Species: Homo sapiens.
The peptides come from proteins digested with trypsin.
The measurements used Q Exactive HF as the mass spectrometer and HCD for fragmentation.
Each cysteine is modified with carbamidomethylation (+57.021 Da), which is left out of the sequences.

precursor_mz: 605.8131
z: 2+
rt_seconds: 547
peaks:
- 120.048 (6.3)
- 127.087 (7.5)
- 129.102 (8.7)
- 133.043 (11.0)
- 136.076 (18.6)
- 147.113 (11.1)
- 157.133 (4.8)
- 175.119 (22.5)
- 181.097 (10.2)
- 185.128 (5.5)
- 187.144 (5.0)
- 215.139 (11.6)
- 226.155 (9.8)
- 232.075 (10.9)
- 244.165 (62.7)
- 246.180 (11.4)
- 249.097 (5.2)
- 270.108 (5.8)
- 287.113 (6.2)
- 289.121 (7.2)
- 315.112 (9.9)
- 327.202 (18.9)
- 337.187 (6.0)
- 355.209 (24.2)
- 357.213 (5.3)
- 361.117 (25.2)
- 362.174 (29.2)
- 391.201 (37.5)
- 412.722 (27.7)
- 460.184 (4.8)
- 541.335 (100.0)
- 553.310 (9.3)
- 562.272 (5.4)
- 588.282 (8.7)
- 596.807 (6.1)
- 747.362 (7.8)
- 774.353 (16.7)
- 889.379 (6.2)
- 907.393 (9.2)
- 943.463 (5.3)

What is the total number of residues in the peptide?
11 residues in total.

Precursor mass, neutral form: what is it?
A neutral mass of 1209.612 Da follows from (m/z − 1.00728) × 2.

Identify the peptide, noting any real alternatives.
LASDDRPSPPR
ID confidence: 0.98

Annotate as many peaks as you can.
175.119 y1, 553.310 y5, 355.209 y6^2+, 412.722 y7^2+, 185.128 b2, 157.133 a2, 244.165 a3, 596.807 p-18^2+